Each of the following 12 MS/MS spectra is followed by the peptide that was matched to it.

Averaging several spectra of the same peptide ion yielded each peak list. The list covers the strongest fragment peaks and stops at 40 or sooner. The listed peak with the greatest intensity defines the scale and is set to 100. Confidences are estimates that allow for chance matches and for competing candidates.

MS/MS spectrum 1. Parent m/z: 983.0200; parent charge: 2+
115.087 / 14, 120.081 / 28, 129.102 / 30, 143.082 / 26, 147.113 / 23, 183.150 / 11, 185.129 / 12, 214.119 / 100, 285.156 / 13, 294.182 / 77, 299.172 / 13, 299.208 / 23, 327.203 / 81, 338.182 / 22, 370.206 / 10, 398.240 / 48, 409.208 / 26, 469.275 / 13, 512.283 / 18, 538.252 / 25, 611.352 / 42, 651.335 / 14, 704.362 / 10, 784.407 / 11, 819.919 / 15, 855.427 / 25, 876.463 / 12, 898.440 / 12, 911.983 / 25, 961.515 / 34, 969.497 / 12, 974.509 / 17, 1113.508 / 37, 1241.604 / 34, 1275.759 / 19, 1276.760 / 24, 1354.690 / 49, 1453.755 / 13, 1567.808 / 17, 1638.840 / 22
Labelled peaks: 147.113 [y1] | 294.182 [y2] | 409.208 [y3] | 538.252 [y4] | 651.335 [y5] | 855.427 [y7] | 1113.508 [y9] | 1241.604 [y10] | 1354.690 [y11] | 1453.755 [y12] | 1567.808 [y13] | 784.407 [y13++] | 1638.840 [y14] | 819.919 [y14++] | 876.463 [y15++] | 911.983 [y16++] | 143.082 [b1] | 214.119 [b2] | 327.203 [b3] | 398.240 [b4] | 512.283 [b5] | 611.352 [b6] | 129.102 [y1-H2O] | 115.087 [a1] | 299.208 [a3] | 974.509 [parent-NH3++] | 185.129 [internal AI] | 285.156 [internal ANV] | 299.172 [internal IAN] | 370.206 [internal AIAN] | 120.081 [imm F]
Interpretation: [+43.0058]-VAIANVLKEEGFIEDFK
Conf.: 0.99
Molecular formula: C90H141N21O28 | Calculated mass: 1964.0255 Da | Source protein: Small ribosomal subunit protein uS8 (rpsH, P0A7W7)

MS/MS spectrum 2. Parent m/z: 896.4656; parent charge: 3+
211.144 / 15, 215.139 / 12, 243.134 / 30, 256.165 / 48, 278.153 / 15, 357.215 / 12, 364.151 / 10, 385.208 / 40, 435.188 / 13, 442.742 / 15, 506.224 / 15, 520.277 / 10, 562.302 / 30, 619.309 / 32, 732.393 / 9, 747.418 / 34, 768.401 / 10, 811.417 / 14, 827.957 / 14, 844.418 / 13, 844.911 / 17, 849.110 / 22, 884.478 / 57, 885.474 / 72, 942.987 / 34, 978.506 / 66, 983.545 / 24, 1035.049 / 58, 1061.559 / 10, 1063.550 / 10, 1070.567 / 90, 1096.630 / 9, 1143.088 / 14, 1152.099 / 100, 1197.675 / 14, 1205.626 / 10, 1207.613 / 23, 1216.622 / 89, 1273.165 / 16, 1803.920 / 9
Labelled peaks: 278.153 [y2] | 562.302 [y5] | 885.474 [y7] | 942.987 [y16++] | 978.506 [y17++] | 1035.049 [y18++] | 1070.567 [y19++] | 1152.099 [y20++] | 1216.622 [y21++] | 811.417 [y21+++] | 1273.165 [y22++] | 849.110 [y22+++] | 256.165 [b3] | 385.208 [b4] | 619.309 [b6] | 732.393 [b7] | 1063.550 [b19++] | 1205.626 [b22++] | 1061.559 [y19-H2O++] | 1143.088 [y20-H2O++] | 1207.613 [y21-H2O++] | 357.215 [a4] | 215.139 [internal TL] | 243.134 [internal IE] | 364.151 [internal EYA]
Interpretation: AAIEYAIANDRDSVTLVHK[+58.0055]GNIMK
Conf.: 0.90
Molecular formula: C116H191N33O38S | Calculated mass: 2686.3748 Da | Source protein: Isocitrate dehydrogenase [NADP] (icd, P08200)

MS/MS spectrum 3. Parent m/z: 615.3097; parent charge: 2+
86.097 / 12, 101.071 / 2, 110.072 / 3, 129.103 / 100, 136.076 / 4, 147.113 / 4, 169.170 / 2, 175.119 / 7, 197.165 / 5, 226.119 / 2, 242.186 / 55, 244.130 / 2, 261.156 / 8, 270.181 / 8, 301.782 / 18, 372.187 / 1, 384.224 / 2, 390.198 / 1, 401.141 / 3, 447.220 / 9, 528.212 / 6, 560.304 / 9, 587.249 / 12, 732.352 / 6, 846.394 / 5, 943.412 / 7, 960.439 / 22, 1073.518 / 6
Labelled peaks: 147.113 [y1] | 261.156 [y2] | 390.198 [y3] | 447.220 [y4] | 560.304 [y5] | 732.352 [y7] | 846.394 [y8] | 960.439 [y9] | 1073.518 [y10] | 270.181 [b2] | 384.224 [b3] | 244.130 [y2-NH3] | 372.187 [y3-H2O] | 943.412 [y9-NH3] | 129.103 [a1] | 242.186 [a2] | 401.141 [internal NNGD] | 86.097 [imm L/I]
Interpretation: [+57.0215]-VLNNGDLGENK
Conf.: 0.99
Molecular formula: C50H84N16O20 | Calculated mass: 1228.6048 Da | Source protein: Pyruvate kinase I (pykF, P0AD61)

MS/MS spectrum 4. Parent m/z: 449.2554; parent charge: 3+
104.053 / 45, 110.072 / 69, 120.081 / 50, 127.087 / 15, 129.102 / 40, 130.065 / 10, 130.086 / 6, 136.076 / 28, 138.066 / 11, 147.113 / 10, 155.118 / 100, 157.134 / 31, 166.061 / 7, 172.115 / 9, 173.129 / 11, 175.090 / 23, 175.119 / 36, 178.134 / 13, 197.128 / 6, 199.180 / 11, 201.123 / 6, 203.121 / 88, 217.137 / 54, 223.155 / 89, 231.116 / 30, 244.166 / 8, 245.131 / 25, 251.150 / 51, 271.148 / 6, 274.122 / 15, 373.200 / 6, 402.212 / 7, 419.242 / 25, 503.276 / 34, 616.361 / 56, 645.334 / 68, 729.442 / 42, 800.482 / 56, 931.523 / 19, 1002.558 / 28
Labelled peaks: 147.113 [y1] | 244.166 [y2] | 503.276 [y4] | 616.361 [y5] | 729.442 [y6] | 800.482 [y7] | 931.523 [y8] | 1002.558 [y9] | 231.116 [b2] | 129.102 [y1-H2O] | 130.086 [y1-NH3] | 203.121 [a2] | 274.122 [internal AMA] | 373.200 [internal LCR] | 104.053 [imm M]
Interpretation: VMIAMALLCRPK
Conf.: 0.99
Molecular formula: C59H108N16O13S3 | Calculated mass: 1344.7444 Da | Source protein: Oligopeptide transport ATP-binding protein OppD (oppD, P76027)

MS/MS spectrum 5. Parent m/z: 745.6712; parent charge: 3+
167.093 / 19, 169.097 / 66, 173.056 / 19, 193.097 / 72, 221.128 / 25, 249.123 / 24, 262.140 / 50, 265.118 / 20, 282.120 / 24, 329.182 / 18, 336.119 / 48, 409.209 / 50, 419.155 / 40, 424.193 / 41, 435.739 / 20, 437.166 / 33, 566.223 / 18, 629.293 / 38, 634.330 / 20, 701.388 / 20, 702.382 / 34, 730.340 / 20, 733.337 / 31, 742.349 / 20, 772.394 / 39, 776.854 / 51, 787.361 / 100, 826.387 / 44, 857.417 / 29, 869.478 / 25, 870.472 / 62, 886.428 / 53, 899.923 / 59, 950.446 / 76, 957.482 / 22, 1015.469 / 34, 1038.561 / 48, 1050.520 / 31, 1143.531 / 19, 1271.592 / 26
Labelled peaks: 262.140 [y2] | 409.209 [y3] | 629.293 [y5] | 730.340 [y6] | 787.361 [y7] | 886.428 [y8] | 1015.469 [y9] | 1143.531 [y10] | 1271.592 [y11] | 733.337 [y12++] | 776.854 [y13++] | 826.387 [y14++] | 899.923 [y15++] | 950.446 [y16++] | 173.056 [b2] | 336.119 [b3] | 437.166 [b4] | 419.155 [b4-H2O] | 566.223 [b5-H2O] | 221.128 [internal TF-CO] | 249.123 [internal TF] | 265.118 [internal YT] | 282.120 [internal SH[+57.0215]]
Interpretation: DGYTFVSH[+57.0215]QQEVGTGYFDK
Conf.: 0.99
Molecular formula: C100H139N25O34 | Calculated mass: 2233.9916 Da | Source protein: Isocitrate lyase (aceA, P0A9G6)

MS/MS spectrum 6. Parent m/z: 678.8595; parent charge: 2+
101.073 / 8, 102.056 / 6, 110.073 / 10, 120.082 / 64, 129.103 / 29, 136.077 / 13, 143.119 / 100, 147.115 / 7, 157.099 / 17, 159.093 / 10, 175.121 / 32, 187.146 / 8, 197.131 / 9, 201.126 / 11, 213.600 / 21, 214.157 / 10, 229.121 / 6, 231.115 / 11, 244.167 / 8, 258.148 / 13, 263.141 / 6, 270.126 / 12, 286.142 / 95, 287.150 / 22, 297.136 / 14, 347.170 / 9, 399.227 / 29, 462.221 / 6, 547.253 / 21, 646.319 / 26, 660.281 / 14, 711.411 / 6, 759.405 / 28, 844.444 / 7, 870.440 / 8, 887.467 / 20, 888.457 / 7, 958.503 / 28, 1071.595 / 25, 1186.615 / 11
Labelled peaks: 175.121 [y1] | 347.170 [y3] | 547.253 [y5] | 646.319 [y6] | 759.405 [y7] | 887.467 [y8] | 958.503 [y9] | 1071.595 [y10] | 1186.615 [y11] | 286.142 [b2] | 399.227 [b3] | 711.411 [b6] | 870.440 [y8-NH3] | 143.119 [a1] | 258.148 [a2] | 201.126 [internal DL-CO] | 229.121 [internal DL] | 101.073 [imm Q] | 102.056 [imm E] | 287.150 [b2 13C] | 888.457 [y8 13C]
Interpretation: [+57.0215]-LDLAQLVAEGDR
Conf.: 0.95
Molecular formula: C57H97N17O21 | Calculated mass: 1355.7045 Da | Source protein: Carbamoyl dehydratase HypE (hypE, P24193)

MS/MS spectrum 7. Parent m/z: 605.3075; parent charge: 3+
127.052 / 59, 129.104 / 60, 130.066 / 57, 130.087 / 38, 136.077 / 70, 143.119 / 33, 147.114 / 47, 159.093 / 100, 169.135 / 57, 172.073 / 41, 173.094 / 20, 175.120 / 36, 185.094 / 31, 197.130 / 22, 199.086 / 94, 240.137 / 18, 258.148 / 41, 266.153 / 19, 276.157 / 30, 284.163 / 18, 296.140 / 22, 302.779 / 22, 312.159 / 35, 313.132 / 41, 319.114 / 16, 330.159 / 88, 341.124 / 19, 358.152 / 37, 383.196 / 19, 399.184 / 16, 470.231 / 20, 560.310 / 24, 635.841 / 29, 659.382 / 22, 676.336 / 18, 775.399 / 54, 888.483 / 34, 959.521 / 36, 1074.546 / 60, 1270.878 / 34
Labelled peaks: 147.114 [y1] | 276.157 [y2] | 676.336 [y5] | 775.399 [y6] | 888.483 [y7] | 959.521 [y8] | 1074.546 [y9] | 635.841 [y11++] | 172.073 [b1] | 358.152 [b2] | 129.104 [y1-H2O] | 130.087 [y1-NH3] | 258.148 [y2-H2O] | 341.124 [b2-NH3] | 330.159 [a2] | 169.135 [internal PV-CO] | 185.094 [internal SP] | 197.130 [internal PV] | 266.153 [internal VSP-H2O] | 284.163 [internal VSP] | 312.159 [internal PVD] | 383.196 [internal PVDA] | 399.184 [internal SPVD] | 159.093 [imm W]
Interpretation: [+57.0215]-NWVSPVDAIVERDEK
Conf.: 0.99
Molecular formula: C79H124N22O27 | Calculated mass: 1812.9006 Da | Source protein: Leucine--tRNA ligase (leuS, P07813)

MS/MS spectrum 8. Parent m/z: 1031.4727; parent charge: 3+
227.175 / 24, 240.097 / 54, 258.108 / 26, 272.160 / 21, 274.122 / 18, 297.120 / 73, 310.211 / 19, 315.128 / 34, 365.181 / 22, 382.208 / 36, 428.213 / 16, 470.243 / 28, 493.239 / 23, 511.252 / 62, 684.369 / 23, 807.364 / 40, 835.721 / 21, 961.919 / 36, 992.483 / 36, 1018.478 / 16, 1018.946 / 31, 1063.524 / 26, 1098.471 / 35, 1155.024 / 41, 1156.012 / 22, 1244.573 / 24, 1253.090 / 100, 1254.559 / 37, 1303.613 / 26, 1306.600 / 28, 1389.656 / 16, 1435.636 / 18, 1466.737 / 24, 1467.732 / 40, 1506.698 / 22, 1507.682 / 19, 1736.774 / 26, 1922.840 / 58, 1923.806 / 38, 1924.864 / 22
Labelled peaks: 807.364 [y7] | 992.483 [y9] | 1063.524 [y10] | 1306.600 [y12] | 1435.636 [y13] | 1506.698 [y14] | 1736.774 [y16] | 1922.840 [y18] | 961.919 [y18++] | 1018.478 [y19++] | 1244.573 [y23-H2O++] | 240.097 [internal EAG-H2O] | 258.108 [internal EAG] | 272.160 [internal GLT] | 274.122 [internal VCA] | 297.120 [internal AEN-H2O] | 310.211 [internal PVL] | 315.128 [internal AEN] | 1507.682 [y14 13C]
Interpretation: [+58.0055]-EQGLTPVLC[+58.0055]IGETEAENEAGKTEEVCAR
Conf.: 0.90
Molecular formula: C126H206N34O52S2 | Calculated mass: 3091.3962 Da | Source protein: Triosephosphate isomerase (tpiA, P0A858)

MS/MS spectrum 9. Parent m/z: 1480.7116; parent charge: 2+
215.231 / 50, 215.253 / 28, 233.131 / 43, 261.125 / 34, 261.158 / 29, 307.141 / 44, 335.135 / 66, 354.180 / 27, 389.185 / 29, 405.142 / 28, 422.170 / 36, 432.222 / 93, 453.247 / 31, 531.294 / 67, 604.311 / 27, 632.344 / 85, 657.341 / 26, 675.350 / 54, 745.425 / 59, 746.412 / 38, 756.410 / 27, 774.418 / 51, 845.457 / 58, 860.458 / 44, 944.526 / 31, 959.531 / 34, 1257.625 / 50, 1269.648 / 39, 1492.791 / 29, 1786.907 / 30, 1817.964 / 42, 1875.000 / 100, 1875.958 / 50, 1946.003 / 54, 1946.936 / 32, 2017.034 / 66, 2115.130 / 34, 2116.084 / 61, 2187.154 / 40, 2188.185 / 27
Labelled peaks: 261.158 [y2] | 432.222 [y4] | 531.294 [y5] | 632.344 [y6] | 745.425 [y7] | 860.458 [y8] | 959.531 [y9] | 1786.907 [y16] | 2115.130 [y19] | 1269.648 [y22++] | 405.142 [b3-H2O]
Interpretation: [+58.0055]-NYSPYYNTIDDLKDQIVDLTVGNNK
Conf.: 0.90
Molecular formula: C130H198N32O47 | Calculated mass: 2959.4087 Da

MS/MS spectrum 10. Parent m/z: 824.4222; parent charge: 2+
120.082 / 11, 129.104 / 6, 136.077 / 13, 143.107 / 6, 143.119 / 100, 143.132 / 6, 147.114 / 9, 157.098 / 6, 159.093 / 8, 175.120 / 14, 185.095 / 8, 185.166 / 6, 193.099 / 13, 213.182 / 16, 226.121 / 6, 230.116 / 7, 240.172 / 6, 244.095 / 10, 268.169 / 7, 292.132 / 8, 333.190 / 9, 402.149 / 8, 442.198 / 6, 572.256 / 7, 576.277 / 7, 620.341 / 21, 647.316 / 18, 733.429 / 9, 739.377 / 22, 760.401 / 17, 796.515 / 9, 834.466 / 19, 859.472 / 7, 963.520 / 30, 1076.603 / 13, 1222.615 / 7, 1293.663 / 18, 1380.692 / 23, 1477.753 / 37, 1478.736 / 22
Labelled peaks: 175.120 [y1] | 620.341 [y6] | 733.429 [y7] | 834.466 [y8] | 963.520 [y9] | 1076.603 [y10] | 1293.663 [y12] | 1380.692 [y13] | 1477.753 [y14] | 739.377 [y14++] | 268.169 [b2] | 572.256 [b5] | 143.119 [a1] | 240.172 [a2] | 157.098 [internal PS-CO] | 185.095 [internal PS] | 402.149 [internal PSGC[+57.0215]] | 1478.736 [y14 13C]
Interpretation: [+57.0215]-IPSGC[+57.0215]IETLSASLSR
Conf.: 0.99
Molecular formula: C68H118N20O25S | Calculated mass: 1646.8298 Da | Source protein: Uncharacterized HTH-type transcriptional regulator YdcI (ydcI, P77171)

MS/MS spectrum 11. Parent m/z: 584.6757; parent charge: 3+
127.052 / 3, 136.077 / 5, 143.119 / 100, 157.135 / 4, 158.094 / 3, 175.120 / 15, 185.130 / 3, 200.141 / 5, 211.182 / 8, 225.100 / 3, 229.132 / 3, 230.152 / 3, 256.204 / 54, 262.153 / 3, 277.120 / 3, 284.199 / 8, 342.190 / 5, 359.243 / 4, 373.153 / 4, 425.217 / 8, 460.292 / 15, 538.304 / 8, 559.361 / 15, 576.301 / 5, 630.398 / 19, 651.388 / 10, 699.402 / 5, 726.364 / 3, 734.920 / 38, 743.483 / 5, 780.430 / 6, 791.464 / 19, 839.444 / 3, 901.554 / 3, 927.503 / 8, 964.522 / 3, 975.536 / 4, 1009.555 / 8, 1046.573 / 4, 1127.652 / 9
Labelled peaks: 175.120 [y1] | 359.243 [y3] | 460.292 [y4] | 559.361 [y5] | 630.398 [y6] | 743.483 [y7] | 901.554 [y9] | 1127.652 [y11] | 699.402 [y13++] | 734.920 [y14++] | 791.464 [y15++] | 284.199 [b2] | 1009.555 [b9] | 158.094 [y1-NH3] | 229.132 [y2-NH3] | 143.119 [a1] | 256.204 [a2] | 157.135 [internal LA-CO] | 185.130 [internal LA] | 342.190 [internal ANR]
Interpretation: [+57.0215]-LLANRPESALAVTLAR
Conf.: 0.99
Molecular formula: C76H134N24O23 | Calculated mass: 1751.0054 Da | Source protein: Bifunctional protein PutA (putA, P09546)

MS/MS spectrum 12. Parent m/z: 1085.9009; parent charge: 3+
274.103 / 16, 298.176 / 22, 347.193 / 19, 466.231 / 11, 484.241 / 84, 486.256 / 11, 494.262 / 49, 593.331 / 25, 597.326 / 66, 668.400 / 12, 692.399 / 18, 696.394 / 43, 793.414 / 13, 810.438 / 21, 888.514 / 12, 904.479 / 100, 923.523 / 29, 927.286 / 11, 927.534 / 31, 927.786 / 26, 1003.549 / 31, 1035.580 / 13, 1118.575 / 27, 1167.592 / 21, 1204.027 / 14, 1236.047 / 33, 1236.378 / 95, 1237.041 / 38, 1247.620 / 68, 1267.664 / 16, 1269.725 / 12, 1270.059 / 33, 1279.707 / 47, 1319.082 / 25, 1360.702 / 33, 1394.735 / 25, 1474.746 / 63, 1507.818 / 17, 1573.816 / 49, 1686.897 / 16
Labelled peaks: 347.193 [y3] | 494.262 [y4] | 593.331 [y5] | 692.399 [y6] | 904.479 [y8] | 1003.549 [y9] | 1118.575 [y10] | 1247.620 [y11] | 1360.702 [y12] | 1474.746 [y13] | 1573.816 [y14] | 1686.897 [y15] | 274.103 [internal SGE] | 298.176 [internal PLS] | 484.241 [internal PLSGE] | 597.326 [internal PLSGEI]
Interpretation: KD[+43.9898]TGTIEIIAPLSGEIVNIEDVPDVVFAEK
Conf.: 0.90
Molecular formula: C145H235N33O51 | Calculated mass: 3254.6810 Da | Source protein: PTS system glucose-specific EIIA component (crr, P69783)

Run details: Organism of origin: Escherichia coli. Fragmentation was carried out by HCD.